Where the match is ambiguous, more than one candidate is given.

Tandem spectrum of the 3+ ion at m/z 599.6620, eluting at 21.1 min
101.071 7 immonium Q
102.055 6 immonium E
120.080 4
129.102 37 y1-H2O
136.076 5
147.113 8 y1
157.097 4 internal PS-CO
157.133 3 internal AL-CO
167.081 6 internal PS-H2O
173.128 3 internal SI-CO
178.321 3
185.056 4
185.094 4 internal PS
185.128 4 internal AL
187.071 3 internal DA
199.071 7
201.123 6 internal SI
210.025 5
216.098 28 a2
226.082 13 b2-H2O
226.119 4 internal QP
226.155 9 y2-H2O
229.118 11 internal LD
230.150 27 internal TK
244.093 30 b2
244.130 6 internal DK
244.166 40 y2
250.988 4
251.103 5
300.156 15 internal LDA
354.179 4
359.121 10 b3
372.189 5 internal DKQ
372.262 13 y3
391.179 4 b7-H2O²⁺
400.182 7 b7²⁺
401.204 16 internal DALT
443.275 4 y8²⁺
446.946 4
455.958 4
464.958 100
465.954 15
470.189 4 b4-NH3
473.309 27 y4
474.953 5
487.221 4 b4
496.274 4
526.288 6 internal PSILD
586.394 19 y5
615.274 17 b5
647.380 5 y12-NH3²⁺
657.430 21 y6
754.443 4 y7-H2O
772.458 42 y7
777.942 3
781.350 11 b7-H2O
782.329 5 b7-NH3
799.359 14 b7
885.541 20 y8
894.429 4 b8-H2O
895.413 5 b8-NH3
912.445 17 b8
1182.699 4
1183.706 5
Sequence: NEDKQPSILDALTKPK
Estimated probability: 0.99
Elemental formula: C78H133N21O27
Theoretical neutral mass: 1795.9680 Da
Matched intensity: 75%
Protein match: DNA topoisomerase 2 (top2a.L, Q6INT0)
Residues: 1461-1476

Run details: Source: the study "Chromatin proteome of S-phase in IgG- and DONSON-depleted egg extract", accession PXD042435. Source organism: Xenopus laevis. The protein sample was treated with trypsin for digestion. The data come from Orbitrap Fusion Lumos.